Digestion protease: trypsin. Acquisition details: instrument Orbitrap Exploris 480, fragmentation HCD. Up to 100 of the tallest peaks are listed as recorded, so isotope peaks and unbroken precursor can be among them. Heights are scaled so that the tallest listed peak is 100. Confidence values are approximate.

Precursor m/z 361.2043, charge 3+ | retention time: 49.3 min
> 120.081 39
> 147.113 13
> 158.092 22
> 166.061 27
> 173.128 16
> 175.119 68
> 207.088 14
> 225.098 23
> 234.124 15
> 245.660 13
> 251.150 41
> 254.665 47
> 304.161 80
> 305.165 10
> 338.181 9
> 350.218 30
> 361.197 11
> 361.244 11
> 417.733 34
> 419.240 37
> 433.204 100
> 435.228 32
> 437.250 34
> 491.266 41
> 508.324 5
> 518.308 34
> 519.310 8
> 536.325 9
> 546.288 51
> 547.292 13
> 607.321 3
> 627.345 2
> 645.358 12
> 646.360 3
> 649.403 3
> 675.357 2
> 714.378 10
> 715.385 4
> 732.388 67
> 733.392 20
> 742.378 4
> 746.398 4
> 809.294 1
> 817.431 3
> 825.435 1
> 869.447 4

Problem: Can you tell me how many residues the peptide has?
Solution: It contains 9 residues.

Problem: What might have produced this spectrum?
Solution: VIHSVLEER [secure, 99%]

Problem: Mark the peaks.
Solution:
- y1, 175.119
- y2, 304.161
- y3, 433.204
- y4, 546.288
- y5, 645.358
- y6, 732.388
- y7, 869.447
- y7++, 435.228
- b3, 350.218
- b4, 437.250
- b6, 649.403
- y1-NH3, 158.092
- y5-H2O, 627.345
- y6-H2O, 714.378
- b4-H2O, 419.240
- b5-H2O, 518.308
- int. HS-H2O, 207.088
- int. HS, 225.098
- int. IH, 251.150
- int. IHS, 338.181
- y2 iso1, 305.165
- b5-H2O iso1, 519.310
- y4 iso1, 547.292
- y5 iso1, 646.360
- y6-H2O iso1, 715.385
- y6 iso1, 733.392